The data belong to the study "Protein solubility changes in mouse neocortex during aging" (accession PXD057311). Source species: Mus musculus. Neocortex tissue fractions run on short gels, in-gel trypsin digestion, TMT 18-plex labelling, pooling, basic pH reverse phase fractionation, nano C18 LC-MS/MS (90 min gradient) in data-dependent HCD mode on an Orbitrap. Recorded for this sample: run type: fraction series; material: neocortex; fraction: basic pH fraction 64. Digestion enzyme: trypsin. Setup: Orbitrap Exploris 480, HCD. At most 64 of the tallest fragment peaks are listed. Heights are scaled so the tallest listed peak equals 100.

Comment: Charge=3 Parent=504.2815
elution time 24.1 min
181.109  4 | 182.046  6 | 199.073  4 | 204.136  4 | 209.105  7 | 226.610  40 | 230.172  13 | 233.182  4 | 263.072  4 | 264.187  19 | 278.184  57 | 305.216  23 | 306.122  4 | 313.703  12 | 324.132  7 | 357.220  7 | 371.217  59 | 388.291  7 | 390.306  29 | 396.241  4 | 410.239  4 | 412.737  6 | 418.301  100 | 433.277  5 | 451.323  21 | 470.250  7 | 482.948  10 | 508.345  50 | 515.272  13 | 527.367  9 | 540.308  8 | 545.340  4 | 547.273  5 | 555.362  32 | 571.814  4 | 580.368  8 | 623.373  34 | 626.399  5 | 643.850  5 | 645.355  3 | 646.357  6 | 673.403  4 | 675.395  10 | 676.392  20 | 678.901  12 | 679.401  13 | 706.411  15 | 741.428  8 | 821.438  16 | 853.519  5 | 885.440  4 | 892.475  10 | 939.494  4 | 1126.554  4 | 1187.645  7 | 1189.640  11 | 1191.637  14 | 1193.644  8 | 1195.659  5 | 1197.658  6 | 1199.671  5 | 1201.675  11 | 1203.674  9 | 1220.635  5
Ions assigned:
- int. HA-CO, 181.109
- int. HA, 209.105
- int. DM[Oxidation], 263.072
- b2++, 278.184
- whole tag, 305.216
- b3++, 313.703
- int. HAD, 324.132
- b4++, 371.217
- a1+, 390.306
- b1+, 418.301
- y1+, 451.323
- precursor-CH4SO+++, 482.948
- y2+, 508.345
- y7-CH4SO++, 515.272
- a2+, 527.367
- y7++, 547.273
- b2+, 555.362
- y3+, 623.373
- b3+, 626.399
- y4-CH4SO+, 706.411
- b4+, 741.428
- y5-CH4SO+, 821.438
- y5+, 885.440
- y6-CH4SO+, 892.475
- b6-CH4SO+, 939.494
Ranked matches:
1) [TMTpro]-IHADM[Oxidation]DGK[TMTpro] | almost certain, 99%
Modifications: a TMTpro tag on the N-terminus, oxidation on M5 and a TMTpro tag on K8
Error: +7.9 ppm
Cleavages seen: 7 of 7
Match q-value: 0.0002
Source protein: PH and SEC7 domain-containing protein 3 (Psd3, Q2PFD7)
Location: 785-792
Order not fixed by the main ion series: none